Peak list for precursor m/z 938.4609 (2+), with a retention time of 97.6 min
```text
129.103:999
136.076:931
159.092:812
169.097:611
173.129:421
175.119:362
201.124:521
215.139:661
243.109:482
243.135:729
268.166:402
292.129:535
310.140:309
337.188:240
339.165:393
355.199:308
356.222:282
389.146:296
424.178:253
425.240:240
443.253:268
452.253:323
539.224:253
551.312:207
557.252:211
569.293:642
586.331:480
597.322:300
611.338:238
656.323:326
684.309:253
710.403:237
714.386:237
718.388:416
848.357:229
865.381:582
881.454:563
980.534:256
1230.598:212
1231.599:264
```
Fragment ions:
y2 +QY 310.140
y3 +N 424.178
y7 865.381
b2 +EL 243.135
b3 +L 356.222
b4 +S 443.253
b6 +PA 611.338
b7 +V 710.403
y2-H2O 292.129
y7-NH3 848.357
b4-H2O 425.240
a2 215.139
int(PAV) 268.166
int(SPAV) 355.199
int(PAVSVD) 569.293
int(PASWNQ) 684.309
imm Y 136.076
imm W 159.092
Possible sequences:
  ELLSPAVSVDPASWNQY: 99%
Modified residues: none | Mass error: +1.2 ppm | Matched intensity: 49% | Bonds covered: 8 of 16 | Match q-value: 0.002 | Taxon: Mus musculus | Observed mass: 1874.907 Da | Cleavage: one end was not made by the enzyme

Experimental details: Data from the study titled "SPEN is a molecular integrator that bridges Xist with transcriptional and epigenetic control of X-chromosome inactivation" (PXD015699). In terms of species, the sample is from Mus musculus. The study asks how the Xist-binding protein SPEN mediates gene silencing during X-chromosome loss of activity in mouse embryos and embryonic stem cells. Proteomics after GFP-trap pull-down from nuclear extracts was used to identify protein partners of SPEN's SPOC domain. Experimental condition: material: nuclear extract; extract: GFP-trap immunoprecipitate. Enzyme used for proteolysis: trypsin. The instrument in this experiment was Q Exactive HF-X; ions were fragmented by HCD.